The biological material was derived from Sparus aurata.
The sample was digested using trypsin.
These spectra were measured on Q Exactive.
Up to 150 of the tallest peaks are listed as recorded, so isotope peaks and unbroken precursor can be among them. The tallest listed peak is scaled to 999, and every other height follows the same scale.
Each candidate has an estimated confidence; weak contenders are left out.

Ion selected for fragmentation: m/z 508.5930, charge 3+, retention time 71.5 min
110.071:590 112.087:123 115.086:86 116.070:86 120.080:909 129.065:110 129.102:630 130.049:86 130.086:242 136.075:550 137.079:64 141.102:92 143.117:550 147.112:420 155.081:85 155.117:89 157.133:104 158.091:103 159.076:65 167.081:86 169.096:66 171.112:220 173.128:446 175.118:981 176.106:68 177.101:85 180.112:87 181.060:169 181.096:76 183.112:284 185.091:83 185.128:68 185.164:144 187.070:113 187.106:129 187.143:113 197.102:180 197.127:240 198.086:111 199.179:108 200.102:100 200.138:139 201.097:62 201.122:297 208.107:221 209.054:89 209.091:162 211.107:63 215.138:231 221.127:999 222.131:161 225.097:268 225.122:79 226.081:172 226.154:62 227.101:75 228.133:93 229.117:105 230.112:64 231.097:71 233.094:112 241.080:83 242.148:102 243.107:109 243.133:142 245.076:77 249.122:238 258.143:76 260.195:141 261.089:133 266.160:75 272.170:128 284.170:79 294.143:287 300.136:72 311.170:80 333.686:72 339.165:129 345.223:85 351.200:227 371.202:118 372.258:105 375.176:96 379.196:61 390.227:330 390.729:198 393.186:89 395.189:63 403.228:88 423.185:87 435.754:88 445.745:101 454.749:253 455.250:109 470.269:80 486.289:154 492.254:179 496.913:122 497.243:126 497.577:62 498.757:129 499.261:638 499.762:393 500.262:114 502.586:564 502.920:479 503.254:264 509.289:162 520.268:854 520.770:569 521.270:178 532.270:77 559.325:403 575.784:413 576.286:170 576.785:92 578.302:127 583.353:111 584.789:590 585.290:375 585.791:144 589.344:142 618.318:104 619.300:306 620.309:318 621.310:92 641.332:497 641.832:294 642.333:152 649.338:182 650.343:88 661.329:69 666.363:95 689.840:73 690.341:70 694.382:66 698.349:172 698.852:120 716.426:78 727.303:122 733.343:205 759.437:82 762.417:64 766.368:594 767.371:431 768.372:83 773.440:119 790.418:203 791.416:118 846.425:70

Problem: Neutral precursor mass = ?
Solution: 1522.757 Da, obtained as 3 × (m/z − 1.00728).

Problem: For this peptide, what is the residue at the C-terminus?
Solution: Arginine, written R.

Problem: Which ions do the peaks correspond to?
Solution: 175.12: y1 | 666.36: y5 | 333.69: y5^2 | 390.23: y6^2 | 454.75: y7^2 | 520.27: y8^2 | 584.79: y9^2 | 641.33: y10^2 | 698.35: y11^2 | 243.11: b2 | 158.09: y1-17 | 578.30: y4-17 | 649.34: y5-17 | 762.42: y6-17 | 445.75: y7-18^2 | 575.78: y9-18^2 | 689.84: y11-17^2 | 225.10: b2-18 | 226.08: b2-17 | 339.17: b3-17 | 727.30: b6-18 | 502.59: p-18^3 | 492.25: int(ATYR) | 112.09: imm. R-17 | 136.08: imm. Y | 137.08: imm. Y iso1 | 390.73: y6^2 iso1 | 455.25: y7^2 iso1 | 502.92: p-18^3 iso1 | 503.25: p-18^3 iso2 | 520.77: y8^2 iso1 | 521.27: y8^2 iso2 | 576.29: y9-18^2 iso1 | 576.79: y9-18^2 iso2 | 585.29: y9^2 iso1 | 585.79: y9^2 iso2 | 641.83: y10^2 iso1 | 642.33: y10^2 iso2 | 650.34: y5-17 iso1 | 690.34: y11-17^2 iso1 | 698.85: y11^2 iso1

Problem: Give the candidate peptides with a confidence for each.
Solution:
* QNLEMEIATYRR (0.99)

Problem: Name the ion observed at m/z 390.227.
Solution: m/z 390.227 corresponds to y6^2, i.e. the last 6 residues (IATYRR), charge 2+.

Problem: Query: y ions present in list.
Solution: y1, y5, y6, y7, y8, y9, y10 and y11.